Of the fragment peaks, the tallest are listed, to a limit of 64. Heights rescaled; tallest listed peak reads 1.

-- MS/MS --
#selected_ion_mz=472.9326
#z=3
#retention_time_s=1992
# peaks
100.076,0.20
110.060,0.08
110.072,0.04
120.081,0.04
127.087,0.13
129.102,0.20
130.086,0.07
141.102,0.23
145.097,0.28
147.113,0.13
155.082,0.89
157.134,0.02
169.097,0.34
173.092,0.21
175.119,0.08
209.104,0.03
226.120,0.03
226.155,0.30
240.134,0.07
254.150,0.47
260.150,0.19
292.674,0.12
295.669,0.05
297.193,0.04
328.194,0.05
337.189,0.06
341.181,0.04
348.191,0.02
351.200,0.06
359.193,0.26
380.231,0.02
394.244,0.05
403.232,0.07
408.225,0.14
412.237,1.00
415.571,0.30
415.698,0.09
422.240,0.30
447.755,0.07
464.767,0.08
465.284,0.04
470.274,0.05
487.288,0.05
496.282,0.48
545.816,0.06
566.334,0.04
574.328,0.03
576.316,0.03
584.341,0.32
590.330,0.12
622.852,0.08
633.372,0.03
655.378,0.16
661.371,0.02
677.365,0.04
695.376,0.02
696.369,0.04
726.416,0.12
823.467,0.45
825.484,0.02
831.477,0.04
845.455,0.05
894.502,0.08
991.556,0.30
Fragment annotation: 412.237 (y8(2+)), 155.082 (b2-H2O), 496.282 (y10(2+)), 254.150 (int. PGV), 823.467 (y8), 169.097 (int. PA), 584.341 (y5), 991.556 (y10), 422.240 (int. PGVPA), 226.155 (int. PK), 415.571 (y13(3+)), 145.097 (a2), 359.193 (y3), 141.102 (int. PA-CO), 173.092 (b2), 129.102 (y1-H2O), 655.378 (y6), 408.225 (b5-H2O), 147.113 (y1), 726.416 (y7), 292.674 (y5(2+)), 622.852 (y13(2+)), 894.502 (y9), 130.086 (y1-NH3), 403.232 (y8-H2O(2+)), 240.134 (int. APA), 447.755 (y9(2+)), 545.816 (y11(2+)), 337.189 (int. PAPA), 351.200 (int. PGVP), 394.244 (int. APKP), 328.194 (y6(2+)), 487.288 (y4), 465.284 (int. PAAPK), 566.334 (y5-H2O), 297.193 (int. APK), 341.181 (y3-H2O), 574.328 (y12(2+)), 576.316 (b7-H2O)
Top hit: ATPGVPAPAAPKPDK
Match confidence: very strong, 99%
Chemical formula: C64H105N17O19 | Mass error: -0.9 ppm | Bond coverage: 12 of 14 | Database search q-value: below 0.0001 | Source protein: Endolytic murein transglycosylase (mltG, A0A3G8M9G3)

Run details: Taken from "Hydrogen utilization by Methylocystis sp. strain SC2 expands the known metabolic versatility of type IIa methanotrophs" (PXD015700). The sample is from Methylocystis hydrogenophila. Sample details: strain: SC2; material: cells. The digestion used trypsin. Mass spectrometer: Q Exactive.